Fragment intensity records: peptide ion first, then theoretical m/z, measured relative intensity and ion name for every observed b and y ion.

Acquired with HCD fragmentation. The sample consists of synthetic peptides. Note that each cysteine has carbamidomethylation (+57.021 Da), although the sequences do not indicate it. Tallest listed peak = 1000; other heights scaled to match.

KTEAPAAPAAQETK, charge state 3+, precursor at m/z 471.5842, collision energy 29
m/z 372.698 (I=1000) [y7^2+]
m/z 744.389 (I=502) [y7]
m/z 598.320 (I=498) [b6]
m/z 669.357 (I=398) [b7]
m/z 647.336 (I=316) [y6]
m/z 576.299 (I=262) [y5]
m/z 430.230 (I=151) [b4]
m/z 264.145 (I=96) [b5^2+]
m/z 147.113 (I=69) [y1]
m/z 248.160 (I=68) [y2]
m/z 505.262 (I=40) [y4]
m/z 377.203 (I=38) [y3]
m/z 408.217 (I=27) [y8^2+]
m/z 230.150 (I=26) [b2]
m/z 527.282 (I=24) [b5]
m/z 299.663 (I=22) [b6^2+]
m/z 383.708 (I=14) [b8^2+]
m/z 359.193 (I=13) [b3]
m/z 815.426 (I=12) [y8]
m/z 642.825 (I=9) [y13^2+]

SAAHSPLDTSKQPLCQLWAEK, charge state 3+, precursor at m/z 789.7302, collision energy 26
m/z 1144.582 (I=1000) [y9]
m/z 957.493 (I=671) [y16^2+]
m/z 1001.009 (I=513) [y17^2+]
m/z 612.304 (I=476) [b12^2+]
m/z 454.204 (I=403) [b5]
m/z 572.795 (I=291) [y9^2+]
m/z 1095.543 (I=266) [b11]
m/z 367.172 (I=257) [b4]
m/z 794.911 (I=207) [y13^2+]
m/z 779.368 (I=182) [b8]
m/z 147.113 (I=167) [y1]
m/z 967.448 (I=150) [b10]
m/z 347.193 (I=148) [y3]
m/z 934.445 (I=138) [y7]
m/z 533.272 (I=130) [y4]
m/z 1272.641 (I=129) [y10]
m/z 1047.529 (I=125) [y8]
m/z 1069.539 (I=121) [y18^2+]
m/z 717.373 (I=104) [b14^2+]
m/z 276.155 (I=94) [y2]
m/z 917.959 (I=91) [b17^2+]
m/z 159.076 (I=82) [b2]
m/z 636.824 (I=75) [y10^2+]
m/z 880.416 (I=74) [b9]
m/z 700.871 (I=64) [y11^2+]
m/z 1046.518 (I=55) [b19^2+]
m/z 1223.601 (I=52) [b12]
m/z 774.414 (I=50) [y6]
m/z 1111.039 (I=50) [b20^2+]
m/z 660.831 (I=50) [b13^2+]
m/z 548.275 (I=48) [b11^2+]
m/z 1105.057 (I=44) [y19^2+]
m/z 908.967 (I=32) [y15^2+]

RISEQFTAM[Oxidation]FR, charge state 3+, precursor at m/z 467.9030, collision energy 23
m/z 614.326 (I=1000) [b5]
m/z 641.308 (I=903) [y5]
m/z 540.260 (I=693) [y4]
m/z 486.267 (I=361) [b4]
m/z 788.376 (I=352) [y6]
m/z 761.394 (I=326) [b6]
m/z 321.157 (I=202) [y5^2+]
m/z 469.223 (I=200) [y3]
m/z 431.725 (I=185) [b7^2+]
m/z 307.666 (I=112) [b5^2+]
m/z 394.692 (I=100) [y6^2+]
m/z 322.187 (I=73) [y2]
m/z 270.192 (I=70) [b2]
m/z 357.224 (I=65) [b3]
m/z 175.119 (I=51) [y1]
m/z 270.634 (I=46) [y4^2+]
m/z 381.201 (I=38) [b6^2+]
m/z 862.442 (I=29) [b7]
m/z 623.300 (I=26) [y10^2+]
m/z 243.637 (I=18) [b4^2+]

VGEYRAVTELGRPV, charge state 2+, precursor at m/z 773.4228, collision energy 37
m/z 723.889 (I=1000) [y13^2+]
m/z 666.357 (I=704) [b12^2+]
m/z 215.139 (I=698) [y2]
m/z 630.857 (I=692) [y11^2+]
m/z 941.541 (I=364) [y9]
m/z 771.436 (I=338) [y7]
m/z 1005.500 (I=323) [b9]
m/z 541.346 (I=232) [y5]
m/z 870.504 (I=206) [y8]
m/z 286.140 (I=178) [b3]
m/z 605.304 (I=132) [b5]
m/z 157.097 (I=121) [b2]
m/z 1175.605 (I=113) [b11]
m/z 428.262 (I=89) [y4]
m/z 670.388 (I=78) [y6]
m/z 775.410 (I=70) [b7]
m/z 1118.584 (I=56) [b10]
m/z 676.341 (I=50) [b6]
m/z 714.883 (I=47) [b13^2+]
m/z 876.457 (I=43) [b8]
m/z 371.240 (I=34) [y3]
m/z 549.325 (I=31) [y10^2+]
m/z 503.254 (I=30) [b9^2+]
m/z 695.378 (I=23) [y12^2+]
m/z 449.203 (I=16) [b4]